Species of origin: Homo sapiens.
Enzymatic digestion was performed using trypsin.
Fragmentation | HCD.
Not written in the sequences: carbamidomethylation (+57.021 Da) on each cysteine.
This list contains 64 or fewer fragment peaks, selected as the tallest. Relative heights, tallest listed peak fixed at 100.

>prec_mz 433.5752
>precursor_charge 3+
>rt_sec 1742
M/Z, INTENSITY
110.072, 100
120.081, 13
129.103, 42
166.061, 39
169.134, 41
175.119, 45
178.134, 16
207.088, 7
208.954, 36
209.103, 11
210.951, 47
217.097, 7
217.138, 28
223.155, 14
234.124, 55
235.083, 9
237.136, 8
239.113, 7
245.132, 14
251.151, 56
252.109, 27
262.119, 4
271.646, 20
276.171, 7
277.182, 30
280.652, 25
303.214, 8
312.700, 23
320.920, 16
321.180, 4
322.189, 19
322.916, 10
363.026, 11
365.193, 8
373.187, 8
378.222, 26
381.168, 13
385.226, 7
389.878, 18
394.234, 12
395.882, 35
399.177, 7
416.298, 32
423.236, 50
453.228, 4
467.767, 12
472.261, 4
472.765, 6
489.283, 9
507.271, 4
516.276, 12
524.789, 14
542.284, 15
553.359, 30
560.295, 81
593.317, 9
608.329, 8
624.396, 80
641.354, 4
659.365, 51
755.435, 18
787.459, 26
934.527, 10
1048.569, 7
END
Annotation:
110.07  Imm-H
120.08  Imm-F
175.12  y1
223.16  a2
234.12  int. NF-CO
237.14  int. VH
239.11  int. HT
251.15  b2
252.11  int. HN
262.12  int. NF
271.65  y4-H2O++
276.17  int. FK
280.65  y4++
321.18  y5-H2O++
322.19  y2
365.19  b3
385.23  y6-H2O++
394.23  y6++
395.88  y9+++
399.18  int. HNF
423.24  y3
467.77  y7++
489.28  int. NFKV
516.28  y8-NH3++
524.79  y8++
542.28  y4-H2O
560.30  y4
593.32  y9++
641.35  y5-H2O
659.37  y5
787.46  y6
934.53  y7
1048.57  y8
Call: IHNFKVHTFR [very strong]
Modified residues: none
Elemental formula: C61H91N19O13
Precursor error: -0.5 ppm
From protein: N-chimaerin (CHN1, P15882)
Protein's organism: Homo sapiens